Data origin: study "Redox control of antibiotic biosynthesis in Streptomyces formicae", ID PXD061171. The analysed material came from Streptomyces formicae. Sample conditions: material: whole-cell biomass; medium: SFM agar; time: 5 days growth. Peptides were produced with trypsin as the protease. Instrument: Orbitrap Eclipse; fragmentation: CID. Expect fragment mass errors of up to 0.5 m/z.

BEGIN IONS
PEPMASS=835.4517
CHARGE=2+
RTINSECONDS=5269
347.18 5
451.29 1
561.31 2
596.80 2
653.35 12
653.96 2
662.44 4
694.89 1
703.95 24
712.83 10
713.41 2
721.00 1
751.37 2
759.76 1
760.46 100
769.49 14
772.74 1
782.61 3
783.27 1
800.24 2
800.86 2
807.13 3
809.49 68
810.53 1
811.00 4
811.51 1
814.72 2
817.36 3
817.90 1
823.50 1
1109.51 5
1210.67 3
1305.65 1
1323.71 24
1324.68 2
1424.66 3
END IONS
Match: (tmtpro)-VVDENTFTITLN [probable]
PTMs: a TMTpro tag on the N-terminus
Formula: C68[13C]7H121N15[15N]2O25
Bond coverage: 5 of 11
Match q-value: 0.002
From protein: Dipeptide-binding ABC transporter, periplasmic substrate-binding component (KY5_5211, A0A291QEU3)
Location: 167-178
Protein's organism: Streptomyces formicae
Residues whose order the peaks leave open: V1-N5, T6-F7, L11-N12
Annotation: [(347.18, "y3"), (561.31, "y5"), (809.49, "y7"), (810.53, "y7 isotope"), (1109.51, "b7"), (1210.67, "b8"), (1305.65, "b9-H2O"), (1323.71, "b9"), (1324.68, "b9 isotope"), (1424.66, "b10")]